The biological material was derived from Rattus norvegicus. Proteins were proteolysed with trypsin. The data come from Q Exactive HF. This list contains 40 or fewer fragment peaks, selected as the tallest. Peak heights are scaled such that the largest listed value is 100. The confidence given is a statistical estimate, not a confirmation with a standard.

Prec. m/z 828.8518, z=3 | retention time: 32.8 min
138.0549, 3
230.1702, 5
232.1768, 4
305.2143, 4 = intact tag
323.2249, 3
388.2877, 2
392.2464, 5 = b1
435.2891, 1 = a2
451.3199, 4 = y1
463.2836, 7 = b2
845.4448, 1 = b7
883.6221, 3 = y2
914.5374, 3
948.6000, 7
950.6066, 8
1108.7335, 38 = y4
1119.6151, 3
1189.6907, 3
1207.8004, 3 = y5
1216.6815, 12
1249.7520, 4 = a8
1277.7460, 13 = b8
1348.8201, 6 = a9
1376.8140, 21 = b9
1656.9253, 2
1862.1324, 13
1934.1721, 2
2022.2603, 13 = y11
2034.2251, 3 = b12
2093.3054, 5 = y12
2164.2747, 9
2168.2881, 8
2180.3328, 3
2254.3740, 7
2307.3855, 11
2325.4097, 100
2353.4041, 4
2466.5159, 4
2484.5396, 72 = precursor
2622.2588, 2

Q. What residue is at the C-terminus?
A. The residue is lysine (K).

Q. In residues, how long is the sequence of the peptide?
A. It contains 13 residues.

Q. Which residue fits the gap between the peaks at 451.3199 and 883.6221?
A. With a residue mass of 432.3021, lysine (K) with a TMTpro tag matches the gap of 432.3022.

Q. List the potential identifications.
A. [TMTpro]-SAPGGGNK[TMTpro]VPQK[TMTpro]K[TMTpro], probability 0.99